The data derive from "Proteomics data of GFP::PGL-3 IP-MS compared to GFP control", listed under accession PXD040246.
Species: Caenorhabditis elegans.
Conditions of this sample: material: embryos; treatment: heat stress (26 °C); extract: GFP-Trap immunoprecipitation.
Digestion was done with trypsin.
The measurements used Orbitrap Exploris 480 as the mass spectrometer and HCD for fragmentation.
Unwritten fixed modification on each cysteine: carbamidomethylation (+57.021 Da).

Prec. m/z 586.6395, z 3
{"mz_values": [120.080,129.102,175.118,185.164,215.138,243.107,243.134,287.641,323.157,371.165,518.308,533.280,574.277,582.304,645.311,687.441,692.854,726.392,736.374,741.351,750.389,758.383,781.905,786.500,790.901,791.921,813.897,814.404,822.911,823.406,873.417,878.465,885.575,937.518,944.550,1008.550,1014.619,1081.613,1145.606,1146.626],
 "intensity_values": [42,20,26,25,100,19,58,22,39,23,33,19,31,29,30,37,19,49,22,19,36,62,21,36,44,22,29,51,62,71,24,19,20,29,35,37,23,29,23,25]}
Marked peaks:
mz,ion
120.080,Imm-F
175.118,y1
215.138,a2
243.107,NQ internal
243.134,b2
371.165,NQQ internal
518.308,y4-CH4SO
582.304,y4
692.854,y11-NH3++
726.392,y12-CH4SO++
758.383,y12++
813.897,y13-H2O++
814.404,y13-NH3++
822.911,y13++
823.406,y13++ M+1
937.518,y7
944.550,y8-CH4SO
1008.550,y8
1081.613,y9-CH4SO
1145.606,y9
Peptide call: IENQQHAELLM(+15.99)LFR (99%)
Mods: oxidation on M11 | Calculated mass: 1756.8930 Da | Cleavages seen: 7 of 13 | Order taken from the database: N3-Q5, E8-L10, M11-F13